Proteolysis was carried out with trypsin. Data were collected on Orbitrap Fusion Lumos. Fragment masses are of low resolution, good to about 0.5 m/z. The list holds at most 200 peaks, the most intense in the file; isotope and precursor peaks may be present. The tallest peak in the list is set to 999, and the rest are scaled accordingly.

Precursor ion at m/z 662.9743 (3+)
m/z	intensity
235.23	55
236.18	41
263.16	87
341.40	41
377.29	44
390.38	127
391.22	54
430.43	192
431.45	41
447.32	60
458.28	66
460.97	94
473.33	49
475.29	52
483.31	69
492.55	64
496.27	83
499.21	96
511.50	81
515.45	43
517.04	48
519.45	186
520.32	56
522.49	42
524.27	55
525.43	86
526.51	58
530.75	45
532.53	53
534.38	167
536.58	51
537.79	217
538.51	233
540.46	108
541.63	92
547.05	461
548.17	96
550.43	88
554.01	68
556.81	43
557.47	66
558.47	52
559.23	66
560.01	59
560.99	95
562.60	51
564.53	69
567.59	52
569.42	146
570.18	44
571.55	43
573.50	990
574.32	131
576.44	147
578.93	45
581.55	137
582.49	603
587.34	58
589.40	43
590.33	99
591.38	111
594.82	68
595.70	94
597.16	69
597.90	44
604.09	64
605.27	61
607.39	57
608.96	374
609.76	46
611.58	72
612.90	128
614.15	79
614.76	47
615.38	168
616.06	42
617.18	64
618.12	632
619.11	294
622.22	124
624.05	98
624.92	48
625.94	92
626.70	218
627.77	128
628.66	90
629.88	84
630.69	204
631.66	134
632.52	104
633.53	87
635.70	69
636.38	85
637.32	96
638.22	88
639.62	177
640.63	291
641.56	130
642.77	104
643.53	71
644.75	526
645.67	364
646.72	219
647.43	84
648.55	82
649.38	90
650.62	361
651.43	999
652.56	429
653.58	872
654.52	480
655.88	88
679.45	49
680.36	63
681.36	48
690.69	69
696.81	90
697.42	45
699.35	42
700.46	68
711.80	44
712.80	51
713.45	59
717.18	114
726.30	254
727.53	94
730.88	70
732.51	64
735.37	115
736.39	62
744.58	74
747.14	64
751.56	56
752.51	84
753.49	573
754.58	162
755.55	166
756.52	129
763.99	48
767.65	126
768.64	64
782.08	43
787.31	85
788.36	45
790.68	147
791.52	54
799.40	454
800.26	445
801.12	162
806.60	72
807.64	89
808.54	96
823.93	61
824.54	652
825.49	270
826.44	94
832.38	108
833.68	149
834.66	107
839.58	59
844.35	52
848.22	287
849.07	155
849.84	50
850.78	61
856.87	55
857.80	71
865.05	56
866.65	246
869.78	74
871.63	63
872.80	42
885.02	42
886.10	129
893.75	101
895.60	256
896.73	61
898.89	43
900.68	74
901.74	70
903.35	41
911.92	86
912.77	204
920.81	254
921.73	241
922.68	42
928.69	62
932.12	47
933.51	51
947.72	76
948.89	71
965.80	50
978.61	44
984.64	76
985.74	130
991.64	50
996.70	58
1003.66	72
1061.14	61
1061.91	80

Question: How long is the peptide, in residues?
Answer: 19 residues long.

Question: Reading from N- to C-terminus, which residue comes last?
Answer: K = lysine.

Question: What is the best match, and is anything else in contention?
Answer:
* IEDHDPAAAATAASFEDQK	very strong, 99%

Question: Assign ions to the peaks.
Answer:
m/z 573.50: b12-H2O(2+)
m/z 824.54: y7
m/z 618.12: b13(2+)
m/z 582.49: b12(2+) or y17(3+)
m/z 753.49: y6
m/z 547.05: b11(2+)
m/z 799.40: b16(2+)
m/z 608.96: b13-H2O(2+)
m/z 825.49: y7 isotope
m/z 895.60: y8
m/z 519.45: y4
m/z 534.38: y10(2+)
m/z 754.58: y6 isotope
m/z 390.38: y3
m/z 499.21: y9(2+)
m/z 460.97: b9(2+)
m/z 896.73: y8 isotope
m/z 520.32: y4 isotope
m/z 991.64: b10